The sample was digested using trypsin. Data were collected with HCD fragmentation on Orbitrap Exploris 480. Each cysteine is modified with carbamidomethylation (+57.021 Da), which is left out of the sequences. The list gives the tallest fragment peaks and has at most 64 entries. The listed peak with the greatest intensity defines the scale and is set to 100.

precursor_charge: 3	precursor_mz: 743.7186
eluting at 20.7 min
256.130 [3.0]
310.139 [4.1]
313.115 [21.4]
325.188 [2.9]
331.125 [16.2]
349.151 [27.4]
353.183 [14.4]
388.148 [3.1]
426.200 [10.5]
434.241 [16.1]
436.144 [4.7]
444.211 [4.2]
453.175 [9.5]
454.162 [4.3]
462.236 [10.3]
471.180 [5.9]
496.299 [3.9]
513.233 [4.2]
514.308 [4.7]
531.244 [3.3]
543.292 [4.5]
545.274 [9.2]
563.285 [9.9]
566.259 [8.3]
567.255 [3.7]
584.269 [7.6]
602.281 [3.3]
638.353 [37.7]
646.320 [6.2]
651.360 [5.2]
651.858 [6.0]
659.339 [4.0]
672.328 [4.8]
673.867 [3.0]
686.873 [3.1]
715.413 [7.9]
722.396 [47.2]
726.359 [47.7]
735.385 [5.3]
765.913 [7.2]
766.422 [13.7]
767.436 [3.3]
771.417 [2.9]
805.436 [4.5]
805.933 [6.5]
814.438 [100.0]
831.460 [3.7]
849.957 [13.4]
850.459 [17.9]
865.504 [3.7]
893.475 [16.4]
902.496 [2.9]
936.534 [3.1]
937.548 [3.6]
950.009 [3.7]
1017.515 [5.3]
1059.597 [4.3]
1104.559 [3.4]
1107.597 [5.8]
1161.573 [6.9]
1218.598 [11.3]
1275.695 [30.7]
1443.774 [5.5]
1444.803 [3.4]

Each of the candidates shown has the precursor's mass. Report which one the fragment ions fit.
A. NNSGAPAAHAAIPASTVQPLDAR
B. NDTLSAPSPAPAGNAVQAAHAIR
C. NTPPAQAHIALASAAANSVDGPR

B, that is, NDTLSAPSPAPAGNAVQAAHAIR.

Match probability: 0.99
Assignments:
mz,ion
814.438,y17²⁺
722.396,y15²⁺
638.353,y13²⁺
1275.695,y13
313.115,b3-H2O
850.459,y18²⁺ isotope
893.475,y19²⁺
331.125,b3
353.183,internal-APSP
766.422,y7
849.957,y18²⁺
426.200,b4-H2O
584.269,b6-H2O
765.913,y16²⁺
1161.573,b13-H2O
805.933,y17-NH3²⁺
1107.597,y11
1443.774,y15
805.436,y17-H2O²⁺
444.211,b4
513.233,b5-H2O
496.299,y4
950.009,y20²⁺
865.504,y8
602.281,b6
531.244,b5
936.534,y9
256.130,internal-SAP
673.867,y14²⁺